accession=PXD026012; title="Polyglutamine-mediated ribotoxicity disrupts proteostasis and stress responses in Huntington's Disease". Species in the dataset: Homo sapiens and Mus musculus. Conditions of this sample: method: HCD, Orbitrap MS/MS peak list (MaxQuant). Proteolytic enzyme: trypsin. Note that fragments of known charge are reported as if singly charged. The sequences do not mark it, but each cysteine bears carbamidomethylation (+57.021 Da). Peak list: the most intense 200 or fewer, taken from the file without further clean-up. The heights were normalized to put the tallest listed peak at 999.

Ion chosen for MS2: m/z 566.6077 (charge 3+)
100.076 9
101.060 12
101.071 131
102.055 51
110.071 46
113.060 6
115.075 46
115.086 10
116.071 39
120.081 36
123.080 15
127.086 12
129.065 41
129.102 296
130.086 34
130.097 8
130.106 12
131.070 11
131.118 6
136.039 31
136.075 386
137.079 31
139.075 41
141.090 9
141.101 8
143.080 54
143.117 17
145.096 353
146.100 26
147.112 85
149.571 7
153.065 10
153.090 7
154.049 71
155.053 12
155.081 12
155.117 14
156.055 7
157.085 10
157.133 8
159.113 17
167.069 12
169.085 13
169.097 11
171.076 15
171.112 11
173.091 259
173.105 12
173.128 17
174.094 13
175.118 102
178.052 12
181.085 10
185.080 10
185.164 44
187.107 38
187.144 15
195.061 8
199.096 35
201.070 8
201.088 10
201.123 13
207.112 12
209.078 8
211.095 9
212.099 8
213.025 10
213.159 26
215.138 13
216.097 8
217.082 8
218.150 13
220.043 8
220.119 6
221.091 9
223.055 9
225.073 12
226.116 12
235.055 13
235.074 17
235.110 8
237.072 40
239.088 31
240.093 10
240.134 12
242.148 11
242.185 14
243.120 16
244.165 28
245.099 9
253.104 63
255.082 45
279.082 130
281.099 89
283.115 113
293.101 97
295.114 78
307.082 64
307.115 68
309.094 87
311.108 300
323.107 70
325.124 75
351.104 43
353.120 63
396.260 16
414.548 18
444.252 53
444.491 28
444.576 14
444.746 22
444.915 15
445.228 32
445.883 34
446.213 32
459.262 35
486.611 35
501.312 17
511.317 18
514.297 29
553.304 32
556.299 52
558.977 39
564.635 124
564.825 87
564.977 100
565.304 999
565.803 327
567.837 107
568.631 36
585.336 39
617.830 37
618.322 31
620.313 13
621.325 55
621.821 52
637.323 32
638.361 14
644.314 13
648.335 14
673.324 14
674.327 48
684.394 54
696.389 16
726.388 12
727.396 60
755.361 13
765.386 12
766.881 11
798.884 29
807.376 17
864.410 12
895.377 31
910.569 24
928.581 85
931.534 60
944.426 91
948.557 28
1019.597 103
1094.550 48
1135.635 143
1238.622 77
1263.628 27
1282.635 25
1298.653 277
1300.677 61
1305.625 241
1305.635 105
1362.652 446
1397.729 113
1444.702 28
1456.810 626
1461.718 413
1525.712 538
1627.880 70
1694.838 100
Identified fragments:
- y1, 175.118
- y4, 501.312
- y9, 1094.550
- y11, 1305.635
- y12, 1362.652
- y13, 1525.712
- y14 2+, 798.884
- b2, 173.091
- y12-CH4SO, 1298.653
- y12-NH3 2+, 673.324
- y13-CH4SO, 1461.718
- y14-CH4SO 2+, 766.881
- b2-H2O, 155.081
- a2, 145.096
- imm Y, 136.075
- imm Y 13C, 137.079
- a2 13C, 146.100
- b2 13C, 174.094
Peptide: TAYGPNGM(ox)NKM(ox)VINR
Estimated confidence: very strong
Also possible: none close
Elemental formula: C70H116N22O23S2; Share of listed intensity explained: 28%; Backbone bonds with an ion: 7 of 14; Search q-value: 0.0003